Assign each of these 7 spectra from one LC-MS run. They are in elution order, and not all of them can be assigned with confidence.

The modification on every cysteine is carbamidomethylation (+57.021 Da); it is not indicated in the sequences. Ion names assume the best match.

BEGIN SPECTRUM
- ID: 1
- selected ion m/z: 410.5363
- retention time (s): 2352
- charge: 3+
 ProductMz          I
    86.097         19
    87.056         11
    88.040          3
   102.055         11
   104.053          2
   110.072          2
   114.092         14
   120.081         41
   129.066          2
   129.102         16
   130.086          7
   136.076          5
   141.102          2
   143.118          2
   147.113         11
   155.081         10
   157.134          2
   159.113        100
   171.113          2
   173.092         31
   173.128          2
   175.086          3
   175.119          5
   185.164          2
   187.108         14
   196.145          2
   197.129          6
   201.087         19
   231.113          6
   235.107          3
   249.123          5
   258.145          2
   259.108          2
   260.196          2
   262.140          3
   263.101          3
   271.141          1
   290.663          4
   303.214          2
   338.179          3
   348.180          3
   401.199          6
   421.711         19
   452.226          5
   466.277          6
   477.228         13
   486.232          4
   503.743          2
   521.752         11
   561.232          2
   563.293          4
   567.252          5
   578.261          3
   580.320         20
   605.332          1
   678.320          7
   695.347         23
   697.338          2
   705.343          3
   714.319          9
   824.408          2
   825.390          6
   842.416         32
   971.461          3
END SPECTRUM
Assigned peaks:
87.056	N immonium
88.040	D immonium
102.055	E immonium
120.081	F immonium
129.102	y1-H2O
130.086	y1-NH3
136.076	Y immonium
143.118	int. VA-CO
147.113	y1
159.113	a2
171.113	int. VA
173.092	int. AE-CO
187.108	b2
201.087	int. AE
235.107	int. FD-CO
258.145	b3
263.101	int. FD
290.663	y4++
303.214	y2
348.180	y5++
421.711	y6++
466.277	y3
477.228	y7-H2O++
486.232	y7++
521.752	y8++
563.293	y4-NH3
580.320	y4
678.320	y5-NH3
695.347	y5
824.408	y6-H2O
825.390	y6-NH3
842.416	y6
971.461	y7
Putative peptide: SVAEFDNYRK as its M+1 isotope
Match probability: 99%
Competing matches: none close
Stretches of unproven order: S1-V2

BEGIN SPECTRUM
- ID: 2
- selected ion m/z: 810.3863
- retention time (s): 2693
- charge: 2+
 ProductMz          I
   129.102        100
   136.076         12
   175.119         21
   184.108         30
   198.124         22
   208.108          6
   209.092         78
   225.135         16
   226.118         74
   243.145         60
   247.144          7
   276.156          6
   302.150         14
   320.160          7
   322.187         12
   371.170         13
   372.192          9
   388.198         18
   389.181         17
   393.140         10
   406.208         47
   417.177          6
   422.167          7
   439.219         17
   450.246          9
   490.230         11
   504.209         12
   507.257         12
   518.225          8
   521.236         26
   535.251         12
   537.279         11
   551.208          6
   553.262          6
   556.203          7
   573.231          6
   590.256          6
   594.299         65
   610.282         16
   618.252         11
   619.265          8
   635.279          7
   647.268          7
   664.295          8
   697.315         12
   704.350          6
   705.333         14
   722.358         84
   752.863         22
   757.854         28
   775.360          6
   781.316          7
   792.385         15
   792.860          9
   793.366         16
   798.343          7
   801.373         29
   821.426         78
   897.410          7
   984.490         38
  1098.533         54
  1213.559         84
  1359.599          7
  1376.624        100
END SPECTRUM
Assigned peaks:
136.076	Y immonium
175.119	y1
225.135	b2-H2O
226.118	b2-NH3
243.145	b2
322.187	y2
388.198	b3-H2O
389.181	b3-NH3
393.140	int. YDN
406.208	b3
450.246	y3
504.209	b4-NH3
521.236	b4
537.279	y4
556.203	int. YDNY
594.299	y5
618.252	b5-NH3
635.279	b5
704.350	y6-H2O
705.333	y6-NH3
722.358	y6
752.863	y12++
781.316	b6-NH3
798.343	b6
801.373	precursor-NH3++
821.426	y7
897.410	b7
984.490	y8
1098.533	y9
1213.559	y10
1359.599	y11-NH3
1376.624	y11
Putative peptide: NKYDNYVQGSQFR as its M+1 isotope
Match probability: 99%
Competing matches: none close
Stretches of unproven order: none

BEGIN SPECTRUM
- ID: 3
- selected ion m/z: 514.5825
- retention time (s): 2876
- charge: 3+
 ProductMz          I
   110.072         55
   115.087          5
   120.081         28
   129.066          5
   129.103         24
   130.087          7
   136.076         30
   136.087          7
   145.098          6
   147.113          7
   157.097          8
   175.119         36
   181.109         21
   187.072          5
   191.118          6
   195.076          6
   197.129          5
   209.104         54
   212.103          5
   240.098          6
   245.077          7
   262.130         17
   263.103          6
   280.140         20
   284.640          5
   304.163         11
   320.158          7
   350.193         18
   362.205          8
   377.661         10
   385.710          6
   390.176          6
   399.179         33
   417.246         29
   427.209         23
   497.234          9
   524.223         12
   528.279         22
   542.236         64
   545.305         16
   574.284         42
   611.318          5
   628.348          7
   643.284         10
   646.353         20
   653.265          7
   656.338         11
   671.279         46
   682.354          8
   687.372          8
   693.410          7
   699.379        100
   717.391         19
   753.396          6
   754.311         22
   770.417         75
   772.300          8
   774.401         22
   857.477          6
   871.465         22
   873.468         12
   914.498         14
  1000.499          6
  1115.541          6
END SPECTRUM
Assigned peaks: no ion series assigned
Putative peptide: none found

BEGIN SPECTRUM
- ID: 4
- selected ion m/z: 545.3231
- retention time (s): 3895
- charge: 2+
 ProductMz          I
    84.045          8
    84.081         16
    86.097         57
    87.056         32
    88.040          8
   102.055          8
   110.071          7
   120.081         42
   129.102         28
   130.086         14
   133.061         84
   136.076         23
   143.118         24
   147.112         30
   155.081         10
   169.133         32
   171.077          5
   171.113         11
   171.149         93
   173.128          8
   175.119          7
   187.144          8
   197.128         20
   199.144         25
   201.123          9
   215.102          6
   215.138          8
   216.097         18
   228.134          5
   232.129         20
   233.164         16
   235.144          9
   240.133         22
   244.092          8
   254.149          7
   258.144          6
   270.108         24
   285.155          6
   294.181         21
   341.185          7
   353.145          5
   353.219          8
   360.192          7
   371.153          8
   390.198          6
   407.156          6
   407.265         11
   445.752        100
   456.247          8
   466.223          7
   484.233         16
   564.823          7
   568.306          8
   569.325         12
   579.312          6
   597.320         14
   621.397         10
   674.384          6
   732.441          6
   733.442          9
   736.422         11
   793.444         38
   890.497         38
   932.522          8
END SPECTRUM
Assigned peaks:
84.081	K-NH3 immonium
86.097	L/I immonium
88.040	D immonium
120.081	F immonium
129.102	y1-H2O
130.086	y1-NH3
147.112	y1
155.081	int. PG
169.133	int. VP-CO
171.149	a2
187.144	int. TL-CO
197.128	int. VP
199.144	b2
215.138	int. TL
254.149	int. VPG
270.108	int. PGD
294.181	y2
353.219	b4
371.153	int. PGDT
407.265	y3
445.752	y8++
597.320	int. PGDTLL
621.397	y5
736.422	y6
793.444	y7
890.497	y8
Putative peptide: VVPGDTLLFK as its M+1 isotope
Match probability: 99%
Competing matches: none close
Stretches of unproven order: T6-L7

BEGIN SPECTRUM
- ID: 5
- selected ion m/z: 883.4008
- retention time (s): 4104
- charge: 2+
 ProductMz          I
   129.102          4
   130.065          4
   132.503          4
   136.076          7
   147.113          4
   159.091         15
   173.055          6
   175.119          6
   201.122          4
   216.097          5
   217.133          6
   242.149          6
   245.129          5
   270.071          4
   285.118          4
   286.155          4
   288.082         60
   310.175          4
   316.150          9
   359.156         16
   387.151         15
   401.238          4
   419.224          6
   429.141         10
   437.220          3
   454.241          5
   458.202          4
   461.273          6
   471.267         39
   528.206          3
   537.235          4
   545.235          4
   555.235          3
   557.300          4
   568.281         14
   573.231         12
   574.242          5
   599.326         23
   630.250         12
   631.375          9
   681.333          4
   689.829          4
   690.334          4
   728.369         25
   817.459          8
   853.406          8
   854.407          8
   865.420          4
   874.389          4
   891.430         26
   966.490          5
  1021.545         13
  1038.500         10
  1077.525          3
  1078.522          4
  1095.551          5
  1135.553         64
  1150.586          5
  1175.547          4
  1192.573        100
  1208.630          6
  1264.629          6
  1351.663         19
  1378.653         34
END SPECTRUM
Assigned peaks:
136.076	Y immonium
159.091	W immonium
173.055	b2
175.119	y1
217.133	int. PF-CO
245.129	int. PF
270.071	b3-H2O
286.155	int. VW
288.082	b3
359.156	a4
387.151	b4
454.241	y4-NH3
458.202	int. GDVW
471.267	y4
537.235	int. PFYE
545.235	a5
568.281	y9++
573.231	b5
599.326	y5
630.250	b6
689.829	y11++
690.334	y11++ 13C
728.369	y6
891.430	y7
1038.500	y8
1135.553	y9
1175.547	y10-NH3
1192.573	y10
1378.653	y11
Putative peptide: DGDVWGPFYEQPQAR as its M+1 isotope
Match probability: 99%
Competing matches: none close
Stretches of unproven order: D1-G2, P12-A14

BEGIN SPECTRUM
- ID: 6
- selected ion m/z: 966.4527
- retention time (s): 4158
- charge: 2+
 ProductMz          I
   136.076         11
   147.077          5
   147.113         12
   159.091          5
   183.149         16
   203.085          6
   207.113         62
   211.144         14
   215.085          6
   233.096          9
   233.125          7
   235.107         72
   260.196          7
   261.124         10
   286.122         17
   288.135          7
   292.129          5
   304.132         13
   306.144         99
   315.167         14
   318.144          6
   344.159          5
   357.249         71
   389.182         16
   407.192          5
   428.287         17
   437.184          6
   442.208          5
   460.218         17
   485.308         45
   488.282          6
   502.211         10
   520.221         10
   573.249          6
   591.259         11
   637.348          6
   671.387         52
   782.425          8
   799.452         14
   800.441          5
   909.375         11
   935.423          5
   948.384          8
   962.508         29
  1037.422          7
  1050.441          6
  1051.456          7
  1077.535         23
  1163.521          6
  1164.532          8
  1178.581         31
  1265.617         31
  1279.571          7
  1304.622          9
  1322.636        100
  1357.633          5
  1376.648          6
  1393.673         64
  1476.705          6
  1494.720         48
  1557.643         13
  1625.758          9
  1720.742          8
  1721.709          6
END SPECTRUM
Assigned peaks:
136.076	Y immonium
147.113	y1
159.091	W immonium
183.149	int. PL-CO
203.085	int. AM
207.113	a2
211.144	int. PL
215.085	int. MT-H2O
233.096	int. MT
235.107	b2
260.196	y2
286.122	int. AMT-H2O
288.135	b3-H2O
292.129	int. YQ
304.132	int. AMT
306.144	b3
357.249	y3
428.287	y4
437.184	b4
485.308	y5
520.221	b5-H2O
591.259	b6-H2O
671.387	y6
782.425	y7-NH3
799.452	y7
962.508	y8
1077.535	y9
1178.581	y10
1265.617	y11
1304.622	y12-H2O
1322.636	y12
1376.648	y13-NH3
1393.673	y13
1476.705	y14-H2O
1494.720	y14
1557.643	b15-NH3
1625.758	y15
Putative peptide: SFAMTAGSTDYQWGAPLK as its M+1 isotope
Match probability: 99%
Competing matches: none close
Stretches of unproven order: S1-F2

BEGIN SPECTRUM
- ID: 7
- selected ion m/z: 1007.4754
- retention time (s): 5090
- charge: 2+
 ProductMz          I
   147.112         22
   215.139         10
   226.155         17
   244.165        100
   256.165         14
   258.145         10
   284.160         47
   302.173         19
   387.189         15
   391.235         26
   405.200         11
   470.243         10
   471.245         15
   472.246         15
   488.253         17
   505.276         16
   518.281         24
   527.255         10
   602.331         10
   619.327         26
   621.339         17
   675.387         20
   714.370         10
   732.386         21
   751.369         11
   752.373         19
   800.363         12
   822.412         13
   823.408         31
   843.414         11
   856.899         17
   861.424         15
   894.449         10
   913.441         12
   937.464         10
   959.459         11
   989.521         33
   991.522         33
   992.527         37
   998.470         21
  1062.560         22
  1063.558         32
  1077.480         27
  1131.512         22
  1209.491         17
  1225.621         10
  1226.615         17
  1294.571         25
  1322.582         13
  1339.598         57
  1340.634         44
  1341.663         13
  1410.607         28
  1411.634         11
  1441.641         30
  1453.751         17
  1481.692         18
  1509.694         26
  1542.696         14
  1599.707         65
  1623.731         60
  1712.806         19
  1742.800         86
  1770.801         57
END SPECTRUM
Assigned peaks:
147.112	y1
215.139	int. TI
226.155	y2-H2O
244.165	y2
284.160	b3-H2O
302.173	b3
391.235	y3
488.253	y4-NH3
505.276	y4
675.387	y6
800.363	y14++
856.899	y15++
913.441	y16++
937.464	y8
998.470	precursor-H2O++
1077.480	b10
1131.512	y10
1294.571	y11
1339.598	b12
1410.607	b13
1441.641	y12
1481.692	a14
1509.694	b14
1542.696	y13
1599.707	y14
1623.731	b15
1712.806	y15
1742.800	a16
1770.801	b16
Putative peptide: STILGTFYGDFDAVNFPK, carrying a sodium ion in place of a proton (+21.982 Da) at an undetermined site
Match probability: 90%
Competing matches: none close

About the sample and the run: Material from Segatella baroniae B14 was analysed. Prevotella bryantii B14 was grown anaerobically with or without monensin (ethanol vehicle control) and sampled over 72 h for label-free proteomics. The design compares monensin-treated and control cultures across time points, with triplicate cultures. Sample conditions: strain: B14; material: cells; medium: M2-B. Peptides were generated by digestion with trypsin. Acquisition details: instrument Q Exactive HF, fragmentation HCD.